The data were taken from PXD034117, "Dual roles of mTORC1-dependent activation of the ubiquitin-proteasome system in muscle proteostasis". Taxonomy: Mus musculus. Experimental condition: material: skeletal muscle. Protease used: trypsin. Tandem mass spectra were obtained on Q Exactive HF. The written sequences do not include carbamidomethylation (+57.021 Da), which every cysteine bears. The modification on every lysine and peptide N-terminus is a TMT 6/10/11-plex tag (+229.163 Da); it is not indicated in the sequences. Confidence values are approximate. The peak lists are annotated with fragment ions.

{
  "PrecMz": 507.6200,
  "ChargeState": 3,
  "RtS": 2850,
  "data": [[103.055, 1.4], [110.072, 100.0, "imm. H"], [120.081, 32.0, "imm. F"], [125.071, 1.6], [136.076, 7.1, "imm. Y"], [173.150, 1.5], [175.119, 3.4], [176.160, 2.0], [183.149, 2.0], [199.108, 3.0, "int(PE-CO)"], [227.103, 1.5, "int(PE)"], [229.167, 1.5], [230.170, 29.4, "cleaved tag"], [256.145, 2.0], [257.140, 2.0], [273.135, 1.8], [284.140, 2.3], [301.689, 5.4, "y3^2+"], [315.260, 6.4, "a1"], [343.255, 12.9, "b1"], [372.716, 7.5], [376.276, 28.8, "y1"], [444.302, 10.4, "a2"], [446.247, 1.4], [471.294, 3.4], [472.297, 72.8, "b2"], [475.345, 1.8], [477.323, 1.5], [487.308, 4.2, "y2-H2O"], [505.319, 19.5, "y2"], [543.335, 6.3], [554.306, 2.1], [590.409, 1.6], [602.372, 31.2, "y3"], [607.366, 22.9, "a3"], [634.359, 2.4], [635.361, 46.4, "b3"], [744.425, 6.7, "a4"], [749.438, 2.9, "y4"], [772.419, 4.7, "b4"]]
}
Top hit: LEYHFPEK (confidence 90%)
Chemical formula: C67[13C]8H111N13[15N]2O18 | Precursor error: -3.9 ppm | Backbone bonds with an ion: 7 of 7 | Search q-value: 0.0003 | Order not fixed by the main ion series: none